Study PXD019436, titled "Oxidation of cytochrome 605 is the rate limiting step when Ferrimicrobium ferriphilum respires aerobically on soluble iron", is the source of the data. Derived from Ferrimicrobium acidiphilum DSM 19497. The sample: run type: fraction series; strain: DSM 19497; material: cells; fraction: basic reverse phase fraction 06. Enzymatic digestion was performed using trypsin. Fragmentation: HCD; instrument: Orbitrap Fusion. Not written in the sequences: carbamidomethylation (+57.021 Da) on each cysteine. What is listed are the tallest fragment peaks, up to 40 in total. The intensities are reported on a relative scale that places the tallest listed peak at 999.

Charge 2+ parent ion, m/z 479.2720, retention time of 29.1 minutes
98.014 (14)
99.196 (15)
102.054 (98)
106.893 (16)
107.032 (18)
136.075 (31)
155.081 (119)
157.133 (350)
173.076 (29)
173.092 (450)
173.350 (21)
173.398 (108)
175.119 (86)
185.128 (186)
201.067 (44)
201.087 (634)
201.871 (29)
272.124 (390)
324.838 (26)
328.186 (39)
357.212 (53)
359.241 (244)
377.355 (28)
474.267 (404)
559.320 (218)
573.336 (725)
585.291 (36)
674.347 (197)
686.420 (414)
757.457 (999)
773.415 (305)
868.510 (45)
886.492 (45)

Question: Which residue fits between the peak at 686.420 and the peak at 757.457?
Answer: The observed gap, 71.037, agrees with the residue mass of alanine (A), 71.037.

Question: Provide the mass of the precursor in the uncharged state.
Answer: The expression (m/z − 1.00728) × 2 evaluates to 956.529 Da.

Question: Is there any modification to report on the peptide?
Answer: No reportable modification.

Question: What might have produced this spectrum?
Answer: AEALVDLAR (99%)

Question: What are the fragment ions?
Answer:
175.119  y1
359.241  y3
474.267  y4
573.336  y5
686.420  y6
757.457  y7
886.492  y8
201.087  b2
272.124  b3
173.092  a2
157.133  internal-AL-CO
185.128  internal-AL
328.186  internal-LVD
102.054  imm. E

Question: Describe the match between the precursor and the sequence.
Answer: The calculated m/z is 479.2718, so the error is +0.4 ppm.

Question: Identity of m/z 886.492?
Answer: Peak at m/z 886.492, assigned y8: the last 8 residues (EALVDLAR), charge 1+.